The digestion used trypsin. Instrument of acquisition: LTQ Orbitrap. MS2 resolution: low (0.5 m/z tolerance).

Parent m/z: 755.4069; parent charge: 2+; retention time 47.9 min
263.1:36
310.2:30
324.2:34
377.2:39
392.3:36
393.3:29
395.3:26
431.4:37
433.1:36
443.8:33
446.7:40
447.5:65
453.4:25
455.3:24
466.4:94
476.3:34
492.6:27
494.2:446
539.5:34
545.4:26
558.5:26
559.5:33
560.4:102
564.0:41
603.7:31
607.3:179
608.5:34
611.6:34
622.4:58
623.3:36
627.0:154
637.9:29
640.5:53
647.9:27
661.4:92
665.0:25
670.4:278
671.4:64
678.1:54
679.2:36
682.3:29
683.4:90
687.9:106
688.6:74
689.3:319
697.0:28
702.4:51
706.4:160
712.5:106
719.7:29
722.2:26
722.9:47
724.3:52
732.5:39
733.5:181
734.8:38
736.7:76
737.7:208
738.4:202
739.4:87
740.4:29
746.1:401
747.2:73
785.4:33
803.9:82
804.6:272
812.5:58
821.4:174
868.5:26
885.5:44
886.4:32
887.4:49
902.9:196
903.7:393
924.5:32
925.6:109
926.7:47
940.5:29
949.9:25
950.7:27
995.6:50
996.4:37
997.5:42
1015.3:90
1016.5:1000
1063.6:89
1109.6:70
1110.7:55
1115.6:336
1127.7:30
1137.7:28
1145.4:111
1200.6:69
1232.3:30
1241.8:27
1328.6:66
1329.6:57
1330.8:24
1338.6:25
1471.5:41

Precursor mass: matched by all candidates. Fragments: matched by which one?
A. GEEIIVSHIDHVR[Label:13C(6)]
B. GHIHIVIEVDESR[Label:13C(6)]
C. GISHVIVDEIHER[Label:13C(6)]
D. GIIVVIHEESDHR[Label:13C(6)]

C
Counting the matched b and y ions gives 3 for A, 6 for B, 21 for C and 9 for D.

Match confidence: 99%
Fragment annotation: y2 = 310.2, y4 = 560.4, y5 = 689.3, y6 = 804.6, y7 = 903.7, y8 = 1016.5, y9 = 1115.6, y10^2 = 627.0, y11^2 = 670.4, b4 = 395.3, b5 = 494.2, b6 = 607.3, b7 = 706.4, b8 = 821.4, b9 = 950.7, b10 = 1063.6, b11 = 1200.6, y7-18 = 885.5, y11-18^2 = 661.4, b4-18 = 377.2, b5-18 = 476.3, a5 = 466.4, prec-18^2 = 746.1, b6 13C = 608.5